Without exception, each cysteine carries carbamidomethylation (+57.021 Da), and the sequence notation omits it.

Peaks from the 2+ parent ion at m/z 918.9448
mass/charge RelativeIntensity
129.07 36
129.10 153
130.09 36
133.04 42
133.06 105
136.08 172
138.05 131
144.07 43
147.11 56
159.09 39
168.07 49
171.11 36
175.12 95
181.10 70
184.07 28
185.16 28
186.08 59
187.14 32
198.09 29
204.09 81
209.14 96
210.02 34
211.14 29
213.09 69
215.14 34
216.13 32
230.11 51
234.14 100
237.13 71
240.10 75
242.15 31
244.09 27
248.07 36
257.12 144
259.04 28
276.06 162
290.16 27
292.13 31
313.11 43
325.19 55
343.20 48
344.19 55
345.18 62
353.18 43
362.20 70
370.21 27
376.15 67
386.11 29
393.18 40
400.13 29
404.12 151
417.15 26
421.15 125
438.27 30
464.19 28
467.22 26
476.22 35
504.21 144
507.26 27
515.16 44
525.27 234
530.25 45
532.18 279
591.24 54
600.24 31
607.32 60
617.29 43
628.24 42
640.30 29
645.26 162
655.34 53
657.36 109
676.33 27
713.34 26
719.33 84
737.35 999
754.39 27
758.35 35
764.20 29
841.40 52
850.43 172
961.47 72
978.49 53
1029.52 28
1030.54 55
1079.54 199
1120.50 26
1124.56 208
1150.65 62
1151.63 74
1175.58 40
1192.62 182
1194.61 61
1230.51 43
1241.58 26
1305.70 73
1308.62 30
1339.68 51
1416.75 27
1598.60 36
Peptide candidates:
* DCQQILTQIPDYQSK	high, 99%
Molecular formula: C78H125N21O28S
Calculated mass: 1835.8724 Da
Mass error: +1.5 ppm
Share of listed intensity explained: 62%
Bonds covered: 13 of 14
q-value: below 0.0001
Species: Ovis aries
Peak labels: 147.11 [y1], 234.14 [y2], 362.20 [y3], 525.27 [y4], 640.30 [y5], 737.35 [y6], 850.43 [y7], 978.49 [y8], 1079.54 [y9], 1192.62 [y10], 1305.70 [y11], 276.06 [b2], 404.12 [b3], 532.18 [b4], 645.26 [b5], 758.35 [b6], 129.10 [y1-H2O], 130.09 [y1-NH3], 216.13 [y2-H2O], 344.19 [y3-H2O], 345.18 [y3-NH3], 507.26 [y4-H2O], 719.33 [y6-H2O], 961.47 [y8-NH3], 386.11 [b3-H2O], 515.16 [b4-NH3], 628.24 [b5-NH3], 248.07 [a2], 187.14 [LT-CO internal], 211.14 [IP internal], 213.09 [PD internal], 215.14 [LT internal], 230.11 [TQ internal], 242.15 [QI internal], 257.12 [QQ internal], 292.13 [YQ internal], 325.19 [LTQ-H2O internal], 343.20 [LTQ internal], 370.21 [QQI internal], 376.15 [PDY internal], 504.21 [PDYQ internal], 591.24 [PDYQS internal], 133.04 [imm C(cam)], 136.08 [imm Y]

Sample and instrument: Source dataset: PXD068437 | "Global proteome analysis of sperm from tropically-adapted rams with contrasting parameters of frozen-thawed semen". Taxonomy: Ovis aries. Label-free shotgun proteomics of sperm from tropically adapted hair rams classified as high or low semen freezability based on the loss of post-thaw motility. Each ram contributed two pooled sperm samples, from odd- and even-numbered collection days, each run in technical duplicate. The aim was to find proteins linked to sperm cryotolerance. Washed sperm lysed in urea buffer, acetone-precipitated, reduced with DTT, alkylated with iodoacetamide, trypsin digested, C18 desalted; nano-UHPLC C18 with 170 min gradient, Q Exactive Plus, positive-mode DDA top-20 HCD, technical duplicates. The sample: strain: hair sheep. Enzyme: trypsin. Mass spectrometer used: Q Exactive Plus.